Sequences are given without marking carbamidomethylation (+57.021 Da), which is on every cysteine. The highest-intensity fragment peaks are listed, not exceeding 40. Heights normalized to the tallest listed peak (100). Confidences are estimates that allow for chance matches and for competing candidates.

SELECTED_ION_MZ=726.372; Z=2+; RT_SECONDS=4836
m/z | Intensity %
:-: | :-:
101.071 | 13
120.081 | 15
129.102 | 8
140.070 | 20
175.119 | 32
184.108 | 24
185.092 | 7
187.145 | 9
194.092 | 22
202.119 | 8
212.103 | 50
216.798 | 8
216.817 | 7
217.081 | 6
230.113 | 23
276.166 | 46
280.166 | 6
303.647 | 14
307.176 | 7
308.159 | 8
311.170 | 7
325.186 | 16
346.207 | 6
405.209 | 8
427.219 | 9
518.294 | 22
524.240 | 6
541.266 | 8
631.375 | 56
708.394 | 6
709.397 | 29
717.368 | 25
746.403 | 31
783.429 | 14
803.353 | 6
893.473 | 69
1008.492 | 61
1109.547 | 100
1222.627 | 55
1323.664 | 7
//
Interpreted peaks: 1109.547 is y9 | 893.473 is y7 | 1008.492 is y8 | 631.375 is y5 | 1222.627 is y10 | 212.103 is b2-H2O | 276.166 is y2 | 175.119 is y1 | 746.403 is y6 | 717.368 is parent-H2O 2+ | 230.113 is b2 | 518.294 is y4 | 325.186 is b3-H2O | 120.081 is imm(F) | 101.071 is a1 | 427.219 is b4-NH3 | 202.119 is a2 | 541.266 is b5-H2O | 405.209 is y3 | 1323.664 is y11 | 217.081 is TD internal | 803.353 is b7-H2O
Match: QTITDFDIIETR
Match confidence: secure
Molecular formula: C63H102N16O23
Calculated mass: 1450.7304 Da
Explained intensity: 76%
Bonds covered: 11 of 11
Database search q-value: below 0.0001

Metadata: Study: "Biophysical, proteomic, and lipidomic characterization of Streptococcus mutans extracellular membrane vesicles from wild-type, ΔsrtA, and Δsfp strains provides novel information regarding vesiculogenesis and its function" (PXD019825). Sample origin: Streptococcus mutans serotype C. Sample details: material: cytoplasmic membrane; medium: Terleckyj defined medium; genotype: sfp deletion. Cleaved with trypsin. Spectra from Q Exactive HF.